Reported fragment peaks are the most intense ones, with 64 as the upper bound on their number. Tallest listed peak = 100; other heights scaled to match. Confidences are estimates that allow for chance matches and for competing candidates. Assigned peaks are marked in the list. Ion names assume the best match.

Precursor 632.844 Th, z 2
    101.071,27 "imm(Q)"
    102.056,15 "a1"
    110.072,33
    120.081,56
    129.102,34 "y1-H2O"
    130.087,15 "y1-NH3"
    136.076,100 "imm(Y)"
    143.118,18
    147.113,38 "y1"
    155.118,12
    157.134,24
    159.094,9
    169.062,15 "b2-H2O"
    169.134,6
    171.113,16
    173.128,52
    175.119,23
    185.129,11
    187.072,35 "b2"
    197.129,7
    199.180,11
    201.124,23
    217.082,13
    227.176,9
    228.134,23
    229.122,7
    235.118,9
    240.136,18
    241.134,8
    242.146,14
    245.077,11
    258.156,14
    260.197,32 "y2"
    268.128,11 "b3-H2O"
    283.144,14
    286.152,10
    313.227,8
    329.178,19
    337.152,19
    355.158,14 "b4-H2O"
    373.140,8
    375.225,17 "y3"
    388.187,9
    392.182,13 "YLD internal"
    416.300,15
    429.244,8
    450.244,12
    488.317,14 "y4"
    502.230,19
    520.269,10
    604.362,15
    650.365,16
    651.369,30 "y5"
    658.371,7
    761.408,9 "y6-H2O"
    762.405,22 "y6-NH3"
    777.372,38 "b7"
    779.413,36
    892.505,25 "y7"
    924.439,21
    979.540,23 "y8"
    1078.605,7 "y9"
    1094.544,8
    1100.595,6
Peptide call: EGVSIQYLDLK - 0.99
Modified residues: none
Share of listed intensity explained: 44%
Bonds covered: 8 of 10
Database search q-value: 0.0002
Order not shown by the fragments: E1-G2, I5-Q6

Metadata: The biological material was derived from Rattus norvegicus. Proteolysis: trypsin. Source instrument: Q Exactive HF-X. The peak lists were processed by MaxQuant, which moves fragments of known charge to their 1+ m/z.